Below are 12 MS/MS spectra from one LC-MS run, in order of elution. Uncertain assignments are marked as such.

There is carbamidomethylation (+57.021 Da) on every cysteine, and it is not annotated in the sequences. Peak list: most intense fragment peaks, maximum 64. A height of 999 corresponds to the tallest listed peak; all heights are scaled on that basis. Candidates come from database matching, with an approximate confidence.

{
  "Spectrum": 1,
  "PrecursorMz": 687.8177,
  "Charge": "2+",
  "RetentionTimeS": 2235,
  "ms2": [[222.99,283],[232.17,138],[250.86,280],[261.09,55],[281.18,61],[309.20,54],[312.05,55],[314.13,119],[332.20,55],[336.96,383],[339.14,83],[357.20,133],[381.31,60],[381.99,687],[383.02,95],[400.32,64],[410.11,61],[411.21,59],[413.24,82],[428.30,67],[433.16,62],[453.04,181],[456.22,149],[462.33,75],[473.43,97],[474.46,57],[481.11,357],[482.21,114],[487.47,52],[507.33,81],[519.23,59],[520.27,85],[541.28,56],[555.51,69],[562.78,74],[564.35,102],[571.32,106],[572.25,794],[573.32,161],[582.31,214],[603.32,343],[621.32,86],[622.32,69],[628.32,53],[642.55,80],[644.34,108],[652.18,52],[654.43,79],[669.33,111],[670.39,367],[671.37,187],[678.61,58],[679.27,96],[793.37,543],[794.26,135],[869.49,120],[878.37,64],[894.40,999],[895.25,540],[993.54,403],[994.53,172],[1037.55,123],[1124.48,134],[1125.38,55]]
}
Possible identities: {"SYMVTN[Deamidated]GTSTANK": "very high"}
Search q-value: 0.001 | Order not shown by the fragments: N6-G7, N12-K13
What each peak is:
  894.40 y(9)
  381.99 b(3)
  793.37 y(8)
  895.25 y(9) M+1
  993.54 y(10)
  481.11 b(4)
  222.99 a(2)
  250.86 b(2)
  582.31 b(5)
  453.04 a(4)
  994.53 y(10) M+1
  794.26 y(8) M+1
  1124.48 y(11)
  314.13 y(3)-H2O
  482.21 b(4) M+1
  644.34 y(12)^2
  564.35 b(5)-H2O
  383.02 b(3) M+1
  621.32 y(6)
  520.27 y(5)
  562.78 y(11)^2
  433.16 y(4)
  261.09 y(2)
  1125.38 y(11) M+1
  332.20 y(3)

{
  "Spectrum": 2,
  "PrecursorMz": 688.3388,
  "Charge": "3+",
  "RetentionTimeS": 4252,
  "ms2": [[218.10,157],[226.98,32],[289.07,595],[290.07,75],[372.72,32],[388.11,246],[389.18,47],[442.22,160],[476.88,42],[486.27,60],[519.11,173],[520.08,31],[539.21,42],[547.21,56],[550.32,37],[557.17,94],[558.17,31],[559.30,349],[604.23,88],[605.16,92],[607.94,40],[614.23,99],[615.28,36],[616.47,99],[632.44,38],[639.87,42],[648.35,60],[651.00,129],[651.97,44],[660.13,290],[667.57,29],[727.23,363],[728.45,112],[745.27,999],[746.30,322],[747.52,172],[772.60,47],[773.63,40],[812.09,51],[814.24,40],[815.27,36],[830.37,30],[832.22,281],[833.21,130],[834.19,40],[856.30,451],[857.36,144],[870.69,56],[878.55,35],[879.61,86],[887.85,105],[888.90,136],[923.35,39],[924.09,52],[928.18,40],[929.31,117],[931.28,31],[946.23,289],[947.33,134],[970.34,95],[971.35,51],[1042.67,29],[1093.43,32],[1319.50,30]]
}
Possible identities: {"RATIDGLENM[Oxidation]NSPEMVAAK": "very high"}
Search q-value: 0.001 | Order not shown by the fragments: R1-I4, P13-E14, A18-K19
What each peak is:
  745.27 y(7)
  289.07 y(3)
  856.30 b(8)
  727.23 b(7)
  559.30 b(10)^2
  746.30 y(7) M+1
  946.23 y(9)
  832.22 y(8)
  388.11 y(4)
  519.11 y(5)
  442.22 b(4)
  218.10 y(2)
  857.36 b(8) M+1
  947.33 y(9) M+1
  833.21 y(8) M+1
  929.31 y(9)-NH3
  887.85 b(16)^2
  616.47 b(11)^2
  614.23 b(6)
  970.34 b(9)
  557.17 b(5)
  604.23 y(11)^2
  547.21 y(10)^2
  971.35 b(9) M+1
  389.18 y(4) M+1
  539.21 b(5)-H2O
  814.24 y(8)-H2O
  923.35 b(17)^2
  615.28 b(6) M+1
  1093.43 y(10)
  558.17 b(5) M+1
  520.08 y(5) M+1

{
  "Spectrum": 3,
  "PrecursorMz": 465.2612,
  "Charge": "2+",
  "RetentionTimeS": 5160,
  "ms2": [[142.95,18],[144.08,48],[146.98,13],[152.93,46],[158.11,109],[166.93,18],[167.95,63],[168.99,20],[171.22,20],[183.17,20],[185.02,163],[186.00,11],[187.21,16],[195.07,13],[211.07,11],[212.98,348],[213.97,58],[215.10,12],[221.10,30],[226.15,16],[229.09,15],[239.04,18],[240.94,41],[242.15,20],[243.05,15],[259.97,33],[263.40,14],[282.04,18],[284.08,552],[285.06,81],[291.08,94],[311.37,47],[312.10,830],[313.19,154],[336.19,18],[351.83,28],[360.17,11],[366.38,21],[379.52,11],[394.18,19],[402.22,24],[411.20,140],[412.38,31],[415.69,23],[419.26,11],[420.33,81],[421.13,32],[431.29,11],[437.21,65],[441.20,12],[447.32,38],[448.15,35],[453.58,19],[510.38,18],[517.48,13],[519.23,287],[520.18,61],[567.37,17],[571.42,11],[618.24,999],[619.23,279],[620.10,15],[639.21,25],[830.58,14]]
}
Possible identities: no confident match

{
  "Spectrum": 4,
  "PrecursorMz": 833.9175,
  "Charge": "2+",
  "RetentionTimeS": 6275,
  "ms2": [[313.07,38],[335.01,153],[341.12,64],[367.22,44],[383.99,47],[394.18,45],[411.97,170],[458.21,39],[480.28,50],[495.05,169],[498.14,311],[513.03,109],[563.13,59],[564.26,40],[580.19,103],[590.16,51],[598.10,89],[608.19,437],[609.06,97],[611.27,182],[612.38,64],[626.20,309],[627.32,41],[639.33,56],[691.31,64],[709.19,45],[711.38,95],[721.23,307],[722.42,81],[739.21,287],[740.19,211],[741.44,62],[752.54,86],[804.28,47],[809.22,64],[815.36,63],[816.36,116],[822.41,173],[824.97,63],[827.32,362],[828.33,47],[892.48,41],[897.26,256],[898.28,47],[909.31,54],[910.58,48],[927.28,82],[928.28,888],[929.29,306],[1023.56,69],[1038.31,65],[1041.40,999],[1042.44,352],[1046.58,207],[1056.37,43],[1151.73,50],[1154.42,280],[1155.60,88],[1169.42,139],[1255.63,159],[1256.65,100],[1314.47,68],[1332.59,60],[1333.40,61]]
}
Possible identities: {"AGN[Ammonia-loss]GETILTSELYTSK": "moderate"}
What each peak is:
  1041.40 y(9)
  928.28 y(8)
  608.19 b(7)-H2O
  827.32 y(7)
  1042.44 y(9) M+1
  498.14 y(4)
  626.20 b(7)
  721.23 y(13)^2 or b(8)-H2O
  929.29 y(8) M+1
  739.21 b(8)
  1154.42 y(10)
  740.19 y(6)
  611.27 y(5)
  411.97 b(5)
  495.05 b(6)-H2O
  1255.63 y(11)
  335.01 y(3)
  1169.42 b(12)
  513.03 b(6)
  1256.65 y(11) M+1
  598.10 a(7)
  1155.60 y(10) M+1
  927.28 b(10)
  1314.47 b(13)-H2O
  1038.31 b(11)-H2O
  612.38 y(5) M+1
  809.22 y(7)-H2O
  1333.40 b(13) M+1
  1332.59 b(13)
  909.31 b(10)-H2O
  383.99 a(5)
  828.33 y(7) M+1
  1056.37 b(11)
  627.32 b(7) M+1

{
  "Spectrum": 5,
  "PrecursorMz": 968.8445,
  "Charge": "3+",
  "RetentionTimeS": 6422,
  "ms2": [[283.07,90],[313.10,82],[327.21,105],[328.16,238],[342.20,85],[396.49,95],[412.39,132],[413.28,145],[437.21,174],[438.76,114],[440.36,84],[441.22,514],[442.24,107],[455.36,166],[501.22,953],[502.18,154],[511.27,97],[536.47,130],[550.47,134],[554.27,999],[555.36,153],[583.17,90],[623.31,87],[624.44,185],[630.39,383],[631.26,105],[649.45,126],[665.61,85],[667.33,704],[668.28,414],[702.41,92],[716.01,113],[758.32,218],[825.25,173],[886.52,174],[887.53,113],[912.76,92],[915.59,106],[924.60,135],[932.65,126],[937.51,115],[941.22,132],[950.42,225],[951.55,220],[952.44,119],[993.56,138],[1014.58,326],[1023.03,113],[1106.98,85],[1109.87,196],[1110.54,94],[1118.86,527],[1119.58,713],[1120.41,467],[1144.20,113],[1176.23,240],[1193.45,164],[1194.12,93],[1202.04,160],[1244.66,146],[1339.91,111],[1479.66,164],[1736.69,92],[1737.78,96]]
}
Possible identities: {"ILDVLIPPAKNNWGQTEQQQEPSAAR picked at isotope +1": "high"}
Order not shown by the fragments: I1-D3, P7-A9, K10-Q15, T16-E17, P22-R26
What each peak is:
  554.27 b(5)
  501.22 y(5)
  667.33 b(6)
  1118.86 y(20)^2
  441.22 b(4)
  630.39 y(6)
  1014.58 y(9)
  758.32 y(7)
  886.52 y(8)
  1202.04 b(21)^2
  502.18 y(5) M+1
  555.36 b(5) M+1
  1244.66 y(11)
  413.28 a(4)
  932.65 b(9)
  649.45 b(6)-H2O
  887.53 y(8) M+1
  442.24 b(4) M+1
  631.26 y(6) M+1
  342.20 b(3)

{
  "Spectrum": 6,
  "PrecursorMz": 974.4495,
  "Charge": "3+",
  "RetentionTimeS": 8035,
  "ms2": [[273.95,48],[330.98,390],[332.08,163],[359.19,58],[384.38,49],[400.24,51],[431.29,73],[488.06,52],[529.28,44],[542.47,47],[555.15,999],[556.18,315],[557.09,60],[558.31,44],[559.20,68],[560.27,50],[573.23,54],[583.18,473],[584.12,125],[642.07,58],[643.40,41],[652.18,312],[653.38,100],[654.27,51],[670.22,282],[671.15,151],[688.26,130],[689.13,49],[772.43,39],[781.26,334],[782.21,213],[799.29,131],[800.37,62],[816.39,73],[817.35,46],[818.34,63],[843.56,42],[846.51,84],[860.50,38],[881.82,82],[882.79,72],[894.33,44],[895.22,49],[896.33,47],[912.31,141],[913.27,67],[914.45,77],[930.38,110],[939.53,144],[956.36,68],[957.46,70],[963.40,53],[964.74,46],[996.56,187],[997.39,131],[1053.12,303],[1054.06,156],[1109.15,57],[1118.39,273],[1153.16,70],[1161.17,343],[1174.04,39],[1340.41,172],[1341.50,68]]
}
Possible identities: {"EIGN[Ammonia-loss]GFSELNDAEDQAERFQEQVNAK": "moderate"}
What each peak is:
  583.18 b(6)-H2O
  1161.17 y(20)^2
  1053.12 y(18)^2
  670.22 b(7)-H2O or y(6)-H2O
  996.56 y(17)^2
  1340.41 y(24)^2
  939.53 y(16)^2
  912.31 b(9)-H2O
  799.29 b(8)-H2O or y(7)-NH3
  688.26 y(6) or b(7)
  584.12 b(6)-H2O M+1
  930.38 b(9)
  846.51 y(14)^2
  881.82 y(15)^2
  816.39 y(7)
  431.29 y(4)
  559.20 y(5)
  573.23 a(6)
  963.40 y(8)

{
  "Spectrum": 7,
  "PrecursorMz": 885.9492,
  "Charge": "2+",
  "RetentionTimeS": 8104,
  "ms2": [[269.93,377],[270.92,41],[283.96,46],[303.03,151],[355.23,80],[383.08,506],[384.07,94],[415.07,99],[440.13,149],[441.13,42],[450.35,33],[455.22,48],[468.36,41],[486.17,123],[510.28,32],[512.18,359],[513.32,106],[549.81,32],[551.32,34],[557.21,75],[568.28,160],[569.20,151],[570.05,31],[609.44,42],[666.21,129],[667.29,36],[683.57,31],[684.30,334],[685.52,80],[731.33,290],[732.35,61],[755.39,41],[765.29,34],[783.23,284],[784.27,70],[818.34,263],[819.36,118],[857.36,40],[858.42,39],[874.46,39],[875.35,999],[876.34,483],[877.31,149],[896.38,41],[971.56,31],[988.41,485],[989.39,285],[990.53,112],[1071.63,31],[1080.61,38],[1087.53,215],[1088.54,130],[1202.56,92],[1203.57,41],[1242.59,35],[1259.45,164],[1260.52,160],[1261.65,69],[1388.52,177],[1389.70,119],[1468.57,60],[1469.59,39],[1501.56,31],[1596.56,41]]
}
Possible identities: {"[Formyl]-VAALEGDVLGSYQHGAR": "high"}
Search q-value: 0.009 | Order not shown by the fragments: V1-A3, G15-A16
What each peak is:
  875.35 y(8)
  383.08 b(4)
  988.41 y(9)
  876.34 y(8) M+1
  269.93 b(3)
  512.18 b(5)
  684.30 b(7)
  731.33 y(6)
  989.39 y(9) M+1
  783.23 b(8)
  818.34 y(7)
  1087.53 y(10)
  1388.52 y(13)
  1259.45 y(12)
  1260.52 y(12) M+1
  568.28 y(5)
  303.03 y(3)
  440.13 y(4)
  1088.54 y(10) M+1
  666.21 b(7)-H2O
  1389.70 y(13) M+1
  819.36 y(7) M+1
  513.32 b(5) M+1
  384.07 b(4) M+1
  1202.56 y(11)
  355.23 a(4)
  784.27 b(8) M+1
  732.35 y(6) M+1
  1468.57 b(14)
  441.13 y(4) M+1
  755.39 a(8)
  1596.56 b(16)
  896.38 b(9)
  857.36 y(8)-H2O
  1469.59 b(14) M+1
  667.29 b(7)-H2O M+1
  1242.59 y(12)-NH3
  765.29 b(8)-H2O
  1501.56 y(14)

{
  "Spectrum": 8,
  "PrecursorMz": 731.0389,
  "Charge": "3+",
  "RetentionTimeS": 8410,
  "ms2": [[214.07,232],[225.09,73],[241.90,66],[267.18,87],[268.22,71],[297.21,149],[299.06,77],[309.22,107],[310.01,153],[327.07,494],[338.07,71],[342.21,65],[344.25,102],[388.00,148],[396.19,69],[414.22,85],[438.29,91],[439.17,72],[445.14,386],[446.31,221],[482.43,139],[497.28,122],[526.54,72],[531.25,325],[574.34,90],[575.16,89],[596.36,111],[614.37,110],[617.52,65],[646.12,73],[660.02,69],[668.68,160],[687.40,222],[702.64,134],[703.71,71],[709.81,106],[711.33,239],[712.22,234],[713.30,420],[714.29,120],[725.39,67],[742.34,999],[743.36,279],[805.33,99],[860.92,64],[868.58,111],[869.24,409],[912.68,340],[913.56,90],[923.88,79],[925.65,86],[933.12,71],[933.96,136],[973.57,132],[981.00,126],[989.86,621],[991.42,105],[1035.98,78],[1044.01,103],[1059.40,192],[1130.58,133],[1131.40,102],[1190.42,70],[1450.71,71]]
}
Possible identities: {"NVLQPIGWDAFGLPAEGAAVK plus a calcium ion in place of two protons (+37.947 Da), site not determined": "high"}
What each peak is:
  742.34 y(8)
  989.86 y(19)^2
  327.07 b(3)
  869.24 y(17)^2
  445.14 y(5)
  531.25 b(9)^2
  743.36 y(8) M+1
  214.07 b(2)
  1059.40 y(11)
  668.68 b(12)^2
  310.01 b(3)-NH3
  1130.58 y(12)
  973.57 b(19)^2
  1131.40 y(12) M+1
  574.34 y(6)
  923.88 y(18)-H2O^2
  933.12 y(18)^2

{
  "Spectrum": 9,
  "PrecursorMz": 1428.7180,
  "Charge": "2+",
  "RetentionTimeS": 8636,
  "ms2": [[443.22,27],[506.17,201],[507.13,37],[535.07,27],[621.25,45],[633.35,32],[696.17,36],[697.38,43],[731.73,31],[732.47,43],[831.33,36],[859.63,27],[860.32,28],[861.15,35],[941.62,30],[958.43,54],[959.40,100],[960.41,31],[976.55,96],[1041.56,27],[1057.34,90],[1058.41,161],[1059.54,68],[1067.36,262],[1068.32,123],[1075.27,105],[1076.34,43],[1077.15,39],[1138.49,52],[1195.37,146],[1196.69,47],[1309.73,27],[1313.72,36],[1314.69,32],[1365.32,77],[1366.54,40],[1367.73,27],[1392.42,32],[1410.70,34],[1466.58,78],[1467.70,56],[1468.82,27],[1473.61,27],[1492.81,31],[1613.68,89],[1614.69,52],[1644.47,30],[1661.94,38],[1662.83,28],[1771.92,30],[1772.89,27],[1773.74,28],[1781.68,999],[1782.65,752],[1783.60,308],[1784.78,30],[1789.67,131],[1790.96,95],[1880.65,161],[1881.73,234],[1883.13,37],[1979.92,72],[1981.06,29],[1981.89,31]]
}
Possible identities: {"VQNTN[Deamidated]GVYVVPAFTGLGAPYWDPYAR": "high"}
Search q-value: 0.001 | Order not shown by the fragments: V1-T4, N5-Y8, P11-A12, T14-L16, P19-W21, P23-R26
What each peak is:
  1781.68 y(16)
  1782.65 y(16) M+1
  1067.36 y(8)
  506.17 y(4)
  1058.41 b(10)-NH3
  1880.65 y(17)
  1195.37 y(10)
  1789.67 b(18)
  1068.32 y(8) M+1
  1075.27 b(10)
  959.40 b(9)-NH3
  976.55 b(9)
  1057.34 b(10)-H2O
  1613.68 y(14)
  1466.58 y(13)
  1979.92 y(18)
  1059.54 b(10)-NH3 M+1
  1467.70 y(13) M+1
  958.43 b(9)-H2O
  1614.69 y(14) M+1
  1138.49 y(9)
  621.25 y(5)
  1076.34 b(10) M+1
  697.38 b(7)-NH3
  507.13 y(4) M+1
  696.17 b(7)-H2O
  960.41 b(9)-NH3 M+1
  1771.92 b(18)-H2O
  1981.06 y(18) M+1
  860.32 b(8)-NH3
  443.22 b(4)
  1473.61 b(14)-H2O

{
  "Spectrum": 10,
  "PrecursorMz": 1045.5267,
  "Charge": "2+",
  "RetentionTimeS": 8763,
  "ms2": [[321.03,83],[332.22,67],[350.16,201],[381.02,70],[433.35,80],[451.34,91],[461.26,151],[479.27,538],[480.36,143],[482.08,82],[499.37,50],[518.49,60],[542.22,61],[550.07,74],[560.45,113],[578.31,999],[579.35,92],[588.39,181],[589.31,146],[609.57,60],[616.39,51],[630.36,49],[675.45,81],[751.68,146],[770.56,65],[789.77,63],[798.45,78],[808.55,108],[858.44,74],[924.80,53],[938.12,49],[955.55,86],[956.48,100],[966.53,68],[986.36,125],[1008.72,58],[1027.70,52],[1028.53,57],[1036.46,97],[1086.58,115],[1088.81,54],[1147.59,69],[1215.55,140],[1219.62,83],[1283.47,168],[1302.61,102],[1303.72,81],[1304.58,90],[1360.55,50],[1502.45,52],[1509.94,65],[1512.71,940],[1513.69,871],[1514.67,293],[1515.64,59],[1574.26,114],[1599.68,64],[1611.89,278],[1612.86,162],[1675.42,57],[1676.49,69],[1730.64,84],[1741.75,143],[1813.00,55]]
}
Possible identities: {"[Formyl]-IHAEVPLSEMFGYATQLR": "high"}
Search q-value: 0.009 | Order not shown by the fragments: I1-A3, A14-R18
What each peak is:
  578.31 b(5)
  1512.71 y(13)
  1513.69 y(13) M+1
  479.27 b(4)
  1611.89 y(14)
  350.16 b(3)
  588.39 y(5)
  1612.86 y(14) M+1
  461.26 b(4)-H2O
  751.68 y(6)
  480.36 b(4) M+1
  1215.55 y(10)
  986.36 b(9)-H2O
  1086.58 y(9)
  560.45 b(5)-H2O
  808.55 y(7)
  1302.61 y(11)
  1036.46 prec-H2O^2
  579.35 b(5) M+1
  451.34 a(4)
  955.55 y(8)
  1303.72 y(11) M+1
  675.45 b(6)
  858.44 b(8)-NH3
  332.22 b(3)-H2O
  770.56 b(7)-H2O
  499.37 y(4)-H2O

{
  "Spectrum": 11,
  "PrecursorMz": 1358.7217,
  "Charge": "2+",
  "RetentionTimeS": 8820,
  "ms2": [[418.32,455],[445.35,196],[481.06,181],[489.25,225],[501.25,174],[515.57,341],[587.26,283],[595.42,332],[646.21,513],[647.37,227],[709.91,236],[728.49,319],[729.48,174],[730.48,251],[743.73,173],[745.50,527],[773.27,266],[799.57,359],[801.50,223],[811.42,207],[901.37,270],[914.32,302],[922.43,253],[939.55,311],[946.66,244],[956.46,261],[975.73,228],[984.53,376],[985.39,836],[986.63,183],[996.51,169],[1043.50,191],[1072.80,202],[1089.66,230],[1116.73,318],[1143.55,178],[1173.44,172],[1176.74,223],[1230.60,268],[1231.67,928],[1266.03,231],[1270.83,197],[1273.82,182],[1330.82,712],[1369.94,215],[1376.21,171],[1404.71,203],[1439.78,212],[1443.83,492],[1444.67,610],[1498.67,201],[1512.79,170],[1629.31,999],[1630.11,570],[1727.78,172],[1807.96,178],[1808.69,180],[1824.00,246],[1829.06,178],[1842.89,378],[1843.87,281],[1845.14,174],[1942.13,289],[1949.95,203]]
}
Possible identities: {"LTGFLNNITLGELVN[Deamidated]NQEVLDVSGR": "moderate", "LTGFLNNITLGELVNN[Deamidated]QEVLDVSGR": "very low"}
What each peak is (best match):
  1231.67 y(11)
  1330.82 y(12)
  745.50 y(7)
  646.21 y(6) or b(6)
  1443.83 y(13)
  418.32 y(4)
  1842.89 b(17)
  728.49 y(7)-NH3
  1116.73 y(10)
  956.46 b(9)-H2O
  946.66 a(9)
  1369.94 b(13)-NH3
  1273.82 b(12)
  729.48 y(7)-NH3 M+1

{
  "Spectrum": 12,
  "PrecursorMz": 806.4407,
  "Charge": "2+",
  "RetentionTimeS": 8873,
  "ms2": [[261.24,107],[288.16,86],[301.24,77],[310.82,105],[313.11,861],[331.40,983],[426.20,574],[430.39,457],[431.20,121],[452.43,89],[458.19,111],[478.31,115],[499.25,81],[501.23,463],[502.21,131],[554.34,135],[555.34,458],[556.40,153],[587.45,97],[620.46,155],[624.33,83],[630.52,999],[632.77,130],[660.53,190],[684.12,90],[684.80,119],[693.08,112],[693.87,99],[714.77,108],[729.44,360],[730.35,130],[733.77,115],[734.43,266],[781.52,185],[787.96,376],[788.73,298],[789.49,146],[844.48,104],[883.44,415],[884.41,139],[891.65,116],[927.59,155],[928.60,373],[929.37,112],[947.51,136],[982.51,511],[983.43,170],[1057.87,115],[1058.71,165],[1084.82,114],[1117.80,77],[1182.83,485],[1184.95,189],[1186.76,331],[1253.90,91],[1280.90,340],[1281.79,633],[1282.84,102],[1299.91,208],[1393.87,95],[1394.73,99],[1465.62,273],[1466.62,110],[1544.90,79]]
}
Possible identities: {"[Formyl]-NVALEEQAVEAVLAK": "high"}
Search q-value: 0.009 | Order not shown by the fragments: N1-A3, Q7-A8
What each peak is:
  630.52 y(6)
  331.40 y(3)
  313.11 b(3)
  1281.79 b(12)
  426.20 b(4)
  982.51 b(9)
  1182.83 b(11)
  501.23 y(5)
  555.34 b(5)
  430.39 y(4)
  883.44 b(8)
  928.60 y(9)
  729.44 y(7)
  1186.76 y(11)
  1465.62 b(14)
  1299.91 y(12)
  983.43 b(9) M+1
  556.40 b(5) M+1
  884.41 b(8) M+1
  502.21 y(5) M+1
  730.35 y(7) M+1
  431.20 y(4) M+1
  1057.87 y(10)
  1466.62 b(14) M+1
  1282.84 b(12) M+1
  1394.73 b(13)

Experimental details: Material from Escherichia coli was analysed. The study compares the proteome of Escherichia coli in exponential growth in LB with cells that were suddenly shifted to carbon-free M9 salts for 4 hours. Each condition has two biological replicates, analysed label-free. Sample details: material: cells. Digestion: trypsin. Instrument used: LTQ Orbitrap Elite. Fragmentation used: CID. Fragments were measured at unit resolution, so match them within 0.5 m/z.